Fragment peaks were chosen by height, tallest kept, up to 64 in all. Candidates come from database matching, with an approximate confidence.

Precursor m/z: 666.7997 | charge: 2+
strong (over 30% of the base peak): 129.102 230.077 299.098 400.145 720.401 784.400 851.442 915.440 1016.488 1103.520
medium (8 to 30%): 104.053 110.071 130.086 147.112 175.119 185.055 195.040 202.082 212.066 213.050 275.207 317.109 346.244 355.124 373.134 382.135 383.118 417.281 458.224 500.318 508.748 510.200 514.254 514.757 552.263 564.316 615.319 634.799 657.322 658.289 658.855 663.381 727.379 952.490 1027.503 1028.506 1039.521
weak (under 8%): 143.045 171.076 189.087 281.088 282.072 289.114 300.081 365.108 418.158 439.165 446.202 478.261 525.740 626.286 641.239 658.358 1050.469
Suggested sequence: DNSTMGYM[Oxidation]AAKK [very high]
PTMs: oxidation on M8
Elemental formula: C54H89N15O20S2
Theoretical neutral mass: 1331.5850 Da
Mass error: -0.1 ppm
Share of listed intensity explained: 75%
Cleavages seen: 10 of 11
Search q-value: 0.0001
Species: Homo sapiens
Measured neutral mass: 1331.585 Da
Peak labels: y1 (147.112) | y2 (275.207) | y3 (346.244) | y4 (417.281) | y5 (564.316) | y6 (727.379) | y7 (784.400) | y8 (915.440) | y8 2+ (458.224) | y9 (1016.488) | y9 2+ (508.748) | y10 (1103.520) | y10 2+ (552.263) | b2 (230.077) | b3 (317.109) | b4 (418.158) | y1-H2O (129.102) | y1-NH3 (130.086) | y5-CH4SO (500.318) | y6-CH4SO (663.381) | y7-CH4SO (720.401) | y8-CH4SO (851.442) | y9-CH4SO (952.490) | y10-CH4SO (1039.521) | b2-H2O (212.066) | b2-NH3 (213.050) | b3-H2O (299.098) | b3-NH3 (300.081) | b4-H2O (400.145) | a2 (202.082) | a3 (289.114) | parent-CH4SO 2+ (634.799) | parent-NH3 2+ (658.289) | internal-ST-H2O (171.076) | internal-ST (189.087) | internal-GYM[Oxidation]A (439.165) | M immonium (104.053)

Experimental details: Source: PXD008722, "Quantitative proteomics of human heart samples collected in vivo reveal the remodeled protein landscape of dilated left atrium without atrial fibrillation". Sampled organism(s): Homo sapiens. Enzyme used for proteolysis: trypsin. Instrument and fragmentation method: Q Exactive, HCD.